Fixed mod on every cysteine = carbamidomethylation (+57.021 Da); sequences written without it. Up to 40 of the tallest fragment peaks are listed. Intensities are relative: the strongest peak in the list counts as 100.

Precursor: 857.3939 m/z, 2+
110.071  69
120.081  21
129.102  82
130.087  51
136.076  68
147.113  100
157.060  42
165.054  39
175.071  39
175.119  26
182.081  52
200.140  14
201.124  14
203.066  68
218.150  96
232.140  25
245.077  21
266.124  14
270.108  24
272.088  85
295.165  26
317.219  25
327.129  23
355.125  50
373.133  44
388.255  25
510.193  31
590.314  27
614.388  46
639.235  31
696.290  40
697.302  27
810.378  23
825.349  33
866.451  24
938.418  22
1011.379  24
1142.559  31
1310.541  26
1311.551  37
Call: GETM[+15.9949]HFEYISDAVAK - secure
Modified residues: oxidation on M4
Calculated monoisotopic mass: 1712.7716 Da
Precursor error: +1.0 ppm
Protein: 6,7-dimethyl-8-ribityllumazine synthase (PTTT1_LOCUS55569, A0A8J9U111)
Species: Phaeodactylum tricornutum
Neutral mass: 1712.773 Da
Order not shown by the fragments: G1-H5, F6-E7, S10-D11
Assigned peaks:
| m/z | ion |
|---|---|
| 147.113 | y1 |
| 218.150 | y2 |
| 129.102 | y1-H2O |
| 110.071 | H immonium |
| 136.076 | Y immonium |
| 130.087 | y1-NH3 |
| 1142.559 | y10 |
| 590.314 | y6 |
| 388.255 | y4 |
| 317.219 | y3 |
| 866.451 | y8 |
| 1011.379 | b8 |
| 270.108 | b3-H2O |
| 120.081 | F immonium |
| 201.124 | y2-NH3 |
| 200.140 | y2-H2O |

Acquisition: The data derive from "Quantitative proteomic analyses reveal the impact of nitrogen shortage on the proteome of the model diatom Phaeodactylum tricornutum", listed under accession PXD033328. The sample analysed here came from Phaeodactylum tricornutum. Recorded for this sample: strain: Pt1 CCMP2561; material: cells; time: 7 days. Protease for the digest: trypsin. Instrument used: Q Exactive HF. Fragmentation used: HCD.